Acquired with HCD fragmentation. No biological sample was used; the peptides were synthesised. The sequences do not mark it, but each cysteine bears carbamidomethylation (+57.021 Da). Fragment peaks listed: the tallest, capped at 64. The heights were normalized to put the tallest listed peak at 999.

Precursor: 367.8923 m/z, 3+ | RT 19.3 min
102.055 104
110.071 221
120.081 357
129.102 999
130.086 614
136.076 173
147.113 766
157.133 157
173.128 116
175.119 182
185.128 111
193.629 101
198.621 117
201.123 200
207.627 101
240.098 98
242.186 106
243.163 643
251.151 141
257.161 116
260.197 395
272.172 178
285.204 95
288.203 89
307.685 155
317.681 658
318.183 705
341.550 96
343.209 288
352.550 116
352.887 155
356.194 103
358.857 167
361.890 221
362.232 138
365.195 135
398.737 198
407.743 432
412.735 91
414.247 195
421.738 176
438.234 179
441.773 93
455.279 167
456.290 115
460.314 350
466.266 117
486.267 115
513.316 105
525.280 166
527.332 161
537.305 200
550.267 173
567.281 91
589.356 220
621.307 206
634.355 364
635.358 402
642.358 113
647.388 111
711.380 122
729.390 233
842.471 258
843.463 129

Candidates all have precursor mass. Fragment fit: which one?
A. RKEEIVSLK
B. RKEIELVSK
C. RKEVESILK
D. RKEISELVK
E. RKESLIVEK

C
Looking at matched b and y ions, we get 7 for A, 5 for B, 14 for C, 6 for D and 5 for E.

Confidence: 0.99
Interpreted peaks: y1-H2O (129.102) | y1 (147.113) | y1-NH3 (130.086) | y2 (260.197) | y4 (460.314) | b7 (842.471) | b6 (729.390) | prec-H2O+++ (361.890) | y5 (589.356) | b3 (414.247) | b7++ (421.738) | b6++ (365.195) | b6-H2O (711.380) | b3-H2O++ (198.621) | b4++ (257.161) | b5 (642.358) | y2-H2O (242.186) | b4 (513.316) | imm(E) (102.055) | b6-H2O++ (356.194) | b3++ (207.627) | b2 (285.204) | b7-H2O++ (412.735)